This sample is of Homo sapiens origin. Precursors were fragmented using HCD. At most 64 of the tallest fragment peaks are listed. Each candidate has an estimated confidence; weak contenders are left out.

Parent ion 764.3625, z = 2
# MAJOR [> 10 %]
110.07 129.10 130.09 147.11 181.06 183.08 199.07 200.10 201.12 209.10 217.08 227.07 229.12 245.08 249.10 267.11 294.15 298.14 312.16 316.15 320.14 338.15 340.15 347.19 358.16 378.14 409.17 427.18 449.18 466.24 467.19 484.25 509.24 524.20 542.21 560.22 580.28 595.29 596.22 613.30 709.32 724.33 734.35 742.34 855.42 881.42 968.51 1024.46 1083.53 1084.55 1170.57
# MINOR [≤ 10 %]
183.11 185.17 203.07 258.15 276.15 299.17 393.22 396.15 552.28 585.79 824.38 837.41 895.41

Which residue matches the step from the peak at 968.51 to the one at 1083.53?
Gap of 115.02 observed, consistent with residue mass 115.03 for aspartate (D).

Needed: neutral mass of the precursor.
1526.710 Da [(m/z − 1.00728) × 2].

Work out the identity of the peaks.
147.11 (y1 +K); 276.15 (y2 +E); 347.19 (y3 +A); 484.25 (y4 +H); 613.30 (y5 +E); 742.34 (y6 +E); 855.42 (y7 +L); 968.51 (y8 +I); 1083.53 (y9 +D); 1170.57 (y10 +S); 585.79 (y10(2+)); 245.08 (b2 +ED); 358.16 (b3 +I); 560.22 (b5 +SD); 129.10 (y1-H2O); 130.09 (y1-NH3); 258.15 (y2-H2O); 466.24 (y4-H2O); 595.29 (y5-H2O); 724.33 (y6-H2O); 837.41 (y7-H2O); 227.07 (b2-H2O); 340.15 (b3-H2O); 427.18 (b4-H2O); 542.21 (b5-H2O); 217.08 (a2); 183.11 (internal-IS-H2O); 201.12 (internal-IS); 203.07 (internal-SD); 209.10 (internal-HA); 229.12 (internal-DI); 249.10 (internal-EH-H2O); 267.11 (internal-EH); 298.14 (internal-DIS-H2O); 316.15 (internal-DIS); 320.14 (internal-EHA-H2O); 338.15 (internal-EHA); 378.14 (internal-EEH-H2O); 396.15 (internal-EEH); 467.19 (internal-EEHA); 509.24 (internal-LEEH); 110.07 (imm. H)

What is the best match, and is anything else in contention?
EDISDILEEHAEK
Probability correct: 99%

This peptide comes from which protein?
Rho guanine nucleotide exchange factor 16 (ARHGEF16, Q5VV41), residues 357 to 369.

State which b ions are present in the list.
b2, b3 and b5.

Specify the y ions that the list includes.
y1, y2, y3, y4, y5, y6, y7, y8, y9 and y10.

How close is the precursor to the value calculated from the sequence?
The deviation from the calculated m/z of 764.3623 is +0.3 ppm.